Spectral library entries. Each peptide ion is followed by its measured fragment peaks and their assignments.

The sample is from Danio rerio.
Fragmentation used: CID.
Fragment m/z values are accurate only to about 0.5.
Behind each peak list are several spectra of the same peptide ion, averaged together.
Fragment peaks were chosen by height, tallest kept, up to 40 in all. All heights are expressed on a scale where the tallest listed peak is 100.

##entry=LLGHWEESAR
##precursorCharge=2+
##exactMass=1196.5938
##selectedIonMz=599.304
# mz  Abundance  label
195.00  18
333.20  21  y3
421.40  15  b4
457.80  36  y7^2
458.20  16
462.40  31  y4
468.80  36
469.40  15
469.80  16
486.20  60  y8^2
486.80  24
542.20  12
542.80  23  y9^2
549.20  20
554.40  11
566.20  15
568.00  15
573.40  12
581.80  32
582.20  19
582.80  21
588.80  14
589.40  22  b5-18
589.80  21
590.40  39  prec-18^2
590.80  22
591.40  52  y5
592.40  21  y5 isotope
593.00  17
593.40  12
601.40  22
602.00  15
607.40  16  b5
736.40  16  b6
777.40  100  y6
778.40  49  y6 isotope
779.40  12
865.60  14  b7
971.40  25  y8
972.60  17  y8 isotope
END
Probability correct: 99%

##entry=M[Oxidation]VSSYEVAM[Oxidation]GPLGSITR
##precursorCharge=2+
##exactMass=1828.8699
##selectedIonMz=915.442
# mz  Abundance  label
476.40  15  y4
533.40  39  y5
534.40  15  y5 isotope
743.40  27  y7
744.40  16  y7 isotope
794.40  18  b7-18
800.60  100  y8
801.60  43  y8 isotope
812.40  15  b7
865.40  17  b8-18
874.80  18
883.40  40  b8
884.00  21
884.40  27
897.20  17
898.00  16
904.40  25
905.00  49
905.40  58
906.00  42
906.40  41
907.00  31
907.40  27
908.20  15
908.60  19
947.60  42  y9
948.60  22  y9 isotope
949.60  16
994.40  18
1012.40  16  b9-18
1018.60  75  y10
1019.60  45  y10 isotope
1020.60  20
1030.40  23  b9
1031.00  17
1117.80  27  y11
1118.60  18
1246.80  19  y12
1297.60  20  b12
1298.60  18  b12 isotope
END
Probability correct: 99%